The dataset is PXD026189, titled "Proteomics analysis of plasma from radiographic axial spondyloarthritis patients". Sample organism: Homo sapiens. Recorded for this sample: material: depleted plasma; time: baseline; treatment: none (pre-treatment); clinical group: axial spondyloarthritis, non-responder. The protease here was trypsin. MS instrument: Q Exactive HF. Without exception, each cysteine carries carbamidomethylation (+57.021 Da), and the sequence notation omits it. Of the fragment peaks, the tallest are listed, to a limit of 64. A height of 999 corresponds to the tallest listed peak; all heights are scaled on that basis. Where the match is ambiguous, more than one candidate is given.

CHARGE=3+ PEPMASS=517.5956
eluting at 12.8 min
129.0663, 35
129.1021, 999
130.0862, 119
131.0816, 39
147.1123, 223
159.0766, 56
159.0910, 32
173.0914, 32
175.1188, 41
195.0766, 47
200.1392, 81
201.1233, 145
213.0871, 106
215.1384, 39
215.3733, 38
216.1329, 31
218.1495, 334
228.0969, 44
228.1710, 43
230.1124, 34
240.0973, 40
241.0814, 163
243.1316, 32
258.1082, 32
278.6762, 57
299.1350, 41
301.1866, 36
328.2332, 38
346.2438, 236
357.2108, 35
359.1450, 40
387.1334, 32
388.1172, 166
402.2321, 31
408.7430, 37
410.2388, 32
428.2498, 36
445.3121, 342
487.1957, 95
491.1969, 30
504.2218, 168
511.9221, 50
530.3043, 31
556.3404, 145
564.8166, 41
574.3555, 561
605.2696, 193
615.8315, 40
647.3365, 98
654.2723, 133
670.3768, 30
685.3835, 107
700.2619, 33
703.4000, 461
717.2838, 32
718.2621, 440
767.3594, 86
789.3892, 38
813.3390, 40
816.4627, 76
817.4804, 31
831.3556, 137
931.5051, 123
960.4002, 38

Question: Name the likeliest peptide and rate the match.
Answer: QEM[Oxidation]SKDLEEVKAK
How sure: 0.99
Close rivals: none close

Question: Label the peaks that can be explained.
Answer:
129.1021	y1-18
574.3555	y5
703.4000	y6
718.2621	b6-17
445.3121	y4
218.1495	y2
346.2438	y3
147.1123	y1
388.1172	b3-17
241.0814	b2-17
556.3404	y5-18
201.1233	y2-17
831.3556	b7-17
931.5051	y8
130.0862	y1-17
685.3835	y6-18
647.3365	y11^2
200.1392	y2-18
278.6762	y5-18^2
511.9221	prec-17^3
228.1710	internal VK
564.8166	y10-18^2
240.0973	b2-18
359.1450	b6-18^2
215.1384	internal LE-28
328.2332	y3-18
960.4002	b8-17
408.7430	y7^2
428.2498	internal EVKA
357.2108	internal KDL
230.1124	a2
243.1316	internal LE
387.1334	b3-18
717.2838	b6-18
258.1082	b2
530.3043	y9^2
216.1329	internal SK

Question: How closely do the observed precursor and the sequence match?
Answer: Taking 517.5959 as the calculated m/z, the error equals -0.5 ppm.

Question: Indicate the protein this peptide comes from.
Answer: Apolipoprotein A-I (APOA1, P02647), residues 108 to 120.

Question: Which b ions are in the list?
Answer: b2.

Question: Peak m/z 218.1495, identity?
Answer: That peak, m/z 218.1495, is y2: the last 2 residues (AK), charge 1+.